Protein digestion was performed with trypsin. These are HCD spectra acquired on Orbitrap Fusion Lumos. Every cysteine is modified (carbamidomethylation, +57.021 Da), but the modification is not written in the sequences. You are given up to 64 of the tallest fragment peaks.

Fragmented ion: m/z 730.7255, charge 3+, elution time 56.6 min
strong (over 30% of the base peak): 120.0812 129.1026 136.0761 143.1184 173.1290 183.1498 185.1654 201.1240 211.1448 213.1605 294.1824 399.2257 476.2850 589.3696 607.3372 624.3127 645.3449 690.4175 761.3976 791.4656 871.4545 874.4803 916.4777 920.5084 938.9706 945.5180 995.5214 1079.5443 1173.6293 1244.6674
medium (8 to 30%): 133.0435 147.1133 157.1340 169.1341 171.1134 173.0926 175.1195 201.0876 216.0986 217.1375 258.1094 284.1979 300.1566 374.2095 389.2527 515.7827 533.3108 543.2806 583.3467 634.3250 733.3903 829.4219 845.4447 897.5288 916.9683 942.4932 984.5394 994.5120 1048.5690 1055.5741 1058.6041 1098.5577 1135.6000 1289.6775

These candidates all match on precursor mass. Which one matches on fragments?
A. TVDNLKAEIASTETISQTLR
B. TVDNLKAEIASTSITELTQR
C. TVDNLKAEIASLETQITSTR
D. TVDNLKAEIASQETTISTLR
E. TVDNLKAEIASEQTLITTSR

The answer is TVDNLKAEIASQETTISTLR, option D. Series b and y, matched ions: 10 for A, 10 for B, 9 for C, 15 for D and 11 for E.

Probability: 99%
Fragment annotation: a2 = 173.13 | y1 = 175.12 | b2 = 201.12 | y3 = 389.25 | y4 = 476.29 | y9-H2O++ = 515.78 | b5 = 543.28 | y5 = 589.37 | y6 = 690.42 | y7 = 791.47 | b8 = 871.45 | y8 = 920.51 | b9 = 984.54 | y18++ = 995.52 | y9 = 1048.57 | b10 = 1055.57 | y10 = 1135.60